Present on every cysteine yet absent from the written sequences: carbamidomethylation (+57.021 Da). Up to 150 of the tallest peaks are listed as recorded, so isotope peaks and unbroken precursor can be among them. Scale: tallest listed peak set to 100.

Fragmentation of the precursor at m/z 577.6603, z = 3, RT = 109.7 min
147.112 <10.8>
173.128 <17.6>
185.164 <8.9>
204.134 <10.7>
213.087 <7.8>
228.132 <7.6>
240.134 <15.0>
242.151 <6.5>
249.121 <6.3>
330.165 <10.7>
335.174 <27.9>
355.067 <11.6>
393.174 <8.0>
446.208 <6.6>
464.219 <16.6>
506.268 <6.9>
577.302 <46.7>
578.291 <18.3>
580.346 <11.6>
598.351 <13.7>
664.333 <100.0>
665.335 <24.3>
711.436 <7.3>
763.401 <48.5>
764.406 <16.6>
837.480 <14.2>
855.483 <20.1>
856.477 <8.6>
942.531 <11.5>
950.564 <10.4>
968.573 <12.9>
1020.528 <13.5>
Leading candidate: EKIQVLGSLVSLEMGK 0.99
Calculated monoisotopic mass: 1729.9648 Da
Mass error: -3.3 ppm
Matched intensity: 73%
Bond coverage: 9 of 15
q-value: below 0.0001
From protein: Alpha-aminoadipic semialdehyde dehydrogenase (ALDH7A1, P49419)
Protein positions: 123-138
Organism: Homo sapiens
Precursor neutral mass: 1729.959 Da
Fragment ions:
y1	147.112
y2	204.134
internal QV	228.132
b2-H2O	240.134
internal IQ	242.151
internal SLE	330.165
y3	335.174
y4-H2O	446.208
y4	464.219
b5-H2O	580.346
b5	598.351
y6	664.333
y6 iso1	665.335
b6	711.436
y7	763.401
y7 iso1	764.406
b8-H2O	837.480
b8	855.483
b9-H2O	950.564
b9	968.573
y10	1020.528

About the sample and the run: The sample comes from Homo sapiens. Recorded for this sample: material: retinal pigment epithelium, organelle-enriched fraction; clinical group: early AMD (Minnesota Grading System stage 2). Digestion was done with trypsin. The mass spectrometer used for acquisition was Orbitrap Fusion Lumos.